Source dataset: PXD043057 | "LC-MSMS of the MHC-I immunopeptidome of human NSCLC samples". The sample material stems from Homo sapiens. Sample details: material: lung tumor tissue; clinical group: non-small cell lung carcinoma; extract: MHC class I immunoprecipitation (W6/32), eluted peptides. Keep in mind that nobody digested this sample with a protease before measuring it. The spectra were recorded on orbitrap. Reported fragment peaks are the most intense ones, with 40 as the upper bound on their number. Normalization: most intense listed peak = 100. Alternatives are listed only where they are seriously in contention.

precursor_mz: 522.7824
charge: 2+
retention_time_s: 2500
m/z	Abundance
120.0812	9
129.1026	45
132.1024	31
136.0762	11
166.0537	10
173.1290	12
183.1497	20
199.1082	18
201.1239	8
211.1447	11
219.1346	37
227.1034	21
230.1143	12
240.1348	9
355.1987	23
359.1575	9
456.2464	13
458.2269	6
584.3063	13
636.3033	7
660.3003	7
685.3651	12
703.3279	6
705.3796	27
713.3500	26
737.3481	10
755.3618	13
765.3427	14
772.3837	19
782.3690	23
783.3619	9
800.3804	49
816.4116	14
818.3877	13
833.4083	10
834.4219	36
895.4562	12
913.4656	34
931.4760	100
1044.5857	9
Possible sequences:
1. LPEKTQESL, 0.99
Modifications: none
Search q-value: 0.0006
Protein match: Tumor protein D52 (TPD52, P55327)
Position in protein: 216-224
Taxon: Homo sapiens
Neutral mass: 1043.550 Da
Explained peaks: [(931.4760, "y(8)"), (219.1346, "y(2)"), (834.4219, "y(7)"), (913.4656, "b(8)"), (132.1024, "y(1)"), (705.3796, "y(6)"), (713.3500, "int. PEKTQE"), (355.1987, "int. PEK"), (227.1034, "int. PE"), (183.1497, "a(2)"), (199.1082, "int. PE-CO"), (816.4116, "y(7)-H2O"), (456.2464, "int. PEKT"), (584.3063, "int. PEKTQ"), (230.1143, "int. TQ"), (895.4562, "b(8)-H2O"), (211.1447, "b(2)"), (359.1575, "int. TQE"), (201.1239, "y(2)-H2O"), (458.2269, "y(4)-H2O")]